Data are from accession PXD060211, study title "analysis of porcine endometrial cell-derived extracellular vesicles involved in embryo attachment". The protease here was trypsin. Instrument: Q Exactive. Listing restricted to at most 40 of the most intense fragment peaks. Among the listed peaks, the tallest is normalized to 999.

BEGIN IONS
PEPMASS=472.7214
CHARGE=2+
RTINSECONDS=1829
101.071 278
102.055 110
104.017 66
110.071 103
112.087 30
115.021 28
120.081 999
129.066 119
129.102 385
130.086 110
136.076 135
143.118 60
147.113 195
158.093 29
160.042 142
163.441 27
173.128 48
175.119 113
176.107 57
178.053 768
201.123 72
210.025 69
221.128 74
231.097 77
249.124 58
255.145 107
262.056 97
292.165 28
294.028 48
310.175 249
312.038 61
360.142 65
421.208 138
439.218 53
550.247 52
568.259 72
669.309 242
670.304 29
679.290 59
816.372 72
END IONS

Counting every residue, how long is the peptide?
It has 8 residues.

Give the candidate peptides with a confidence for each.
GAFTEEYK (0.99)

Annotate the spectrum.
147.113 is y1, 310.175 is y2, 439.218 is y3, 568.259 is y4, 669.309 is y5, 816.372 is y6, 129.066 is b2, 129.102 is y1-H2O, 130.086 is y1-NH3, 292.165 is y2-H2O, 421.208 is y3-H2O, 550.247 is y4-H2O, 101.071 is a2, 221.128 is internal FT-CO, 231.097 is internal TE, 249.124 is internal FT, 360.142 is internal TEE, 102.055 is imm(E), 120.081 is imm(F), 136.076 is imm(Y)

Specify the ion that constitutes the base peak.
That peak, m/z 120.081, is imm(F): the immonium ion of phenylalanine.

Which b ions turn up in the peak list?
b2.

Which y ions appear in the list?
y1, y2, y3, y4, y5 and y6.

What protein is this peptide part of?
2',3'-cyclic-nucleotide 3'-phosphodiesterase (CNP, A0A4X1U7M1), residues 95 to 102 (not unique: other genes encoding it, 3).